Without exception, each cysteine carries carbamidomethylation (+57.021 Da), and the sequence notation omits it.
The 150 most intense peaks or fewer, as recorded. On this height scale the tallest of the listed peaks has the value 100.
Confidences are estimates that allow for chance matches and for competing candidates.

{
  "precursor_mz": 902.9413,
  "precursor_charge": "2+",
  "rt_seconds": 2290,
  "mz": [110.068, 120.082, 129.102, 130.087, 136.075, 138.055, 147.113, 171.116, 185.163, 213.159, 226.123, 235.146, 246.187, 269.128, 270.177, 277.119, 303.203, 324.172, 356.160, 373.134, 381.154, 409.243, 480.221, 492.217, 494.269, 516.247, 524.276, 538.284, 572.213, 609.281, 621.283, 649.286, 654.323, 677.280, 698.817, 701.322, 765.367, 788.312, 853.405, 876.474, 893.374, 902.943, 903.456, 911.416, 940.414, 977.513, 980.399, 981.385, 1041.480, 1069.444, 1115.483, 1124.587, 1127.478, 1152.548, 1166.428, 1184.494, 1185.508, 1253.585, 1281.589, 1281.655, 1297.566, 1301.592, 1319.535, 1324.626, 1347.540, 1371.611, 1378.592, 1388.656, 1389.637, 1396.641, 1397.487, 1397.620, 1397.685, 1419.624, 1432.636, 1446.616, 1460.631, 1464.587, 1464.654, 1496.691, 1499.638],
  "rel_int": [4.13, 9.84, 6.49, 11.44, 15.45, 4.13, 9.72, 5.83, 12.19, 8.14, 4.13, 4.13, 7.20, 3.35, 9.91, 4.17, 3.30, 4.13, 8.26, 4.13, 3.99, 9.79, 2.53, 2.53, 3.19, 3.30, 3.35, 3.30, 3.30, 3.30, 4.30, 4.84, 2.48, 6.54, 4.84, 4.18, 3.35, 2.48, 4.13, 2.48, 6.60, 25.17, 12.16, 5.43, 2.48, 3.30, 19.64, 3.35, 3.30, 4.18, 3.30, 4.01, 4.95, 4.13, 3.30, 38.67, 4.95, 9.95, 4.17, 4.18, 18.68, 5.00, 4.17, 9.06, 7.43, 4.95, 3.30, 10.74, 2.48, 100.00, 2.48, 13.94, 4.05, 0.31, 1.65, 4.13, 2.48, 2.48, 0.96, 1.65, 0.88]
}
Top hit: VLGFSSEREFEDYVK
Match probability: 99%
Competing matches: nothing close
Mods: none | Monoisotopic mass: 1803.8679 Da | Mass error: +0.1 ppm | Explained intensity: 46% | Cleavages seen: 10 of 14 | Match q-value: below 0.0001
Ion assignments:
147.11 → y1
409.24 → y3
524.28 → y4
1301.59 → y10
1388.66 → y11
853.41 → y14²⁺
213.16 → b2
270.18 → b3
876.47 → b8
1152.55 → b10
1281.59 → b11
1396.64 → b12
698.82 → b12²⁺
129.10 → y1-H2O
130.09 → y1-NH3
911.42 → y7-H2O
1371.61 → y11-NH3
185.16 → a2
902.94 → p²⁺
277.12 → int(EF)
120.08 → imm(F)
136.08 → imm(Y)

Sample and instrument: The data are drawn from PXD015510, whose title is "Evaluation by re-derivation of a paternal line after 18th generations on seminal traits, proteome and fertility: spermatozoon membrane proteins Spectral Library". Species sampled: Oryctolagus cuniculus cuniculus. The study asks whether 18 generations of selection for daily growth in a paternal rabbit line changed seminal traits, seminal plasma and sperm proteome, and fertility, comparing two groups re-derived from vitrified embryos. This dataset is the spectral library for spermatozoon membrane proteins, built from a pool of all membrane samples. Conditions of this sample: strain: paternal line R; material: spermatozoa. Proteins were subjected to digestion with trypsin. Instrument | TripleTOF 5600.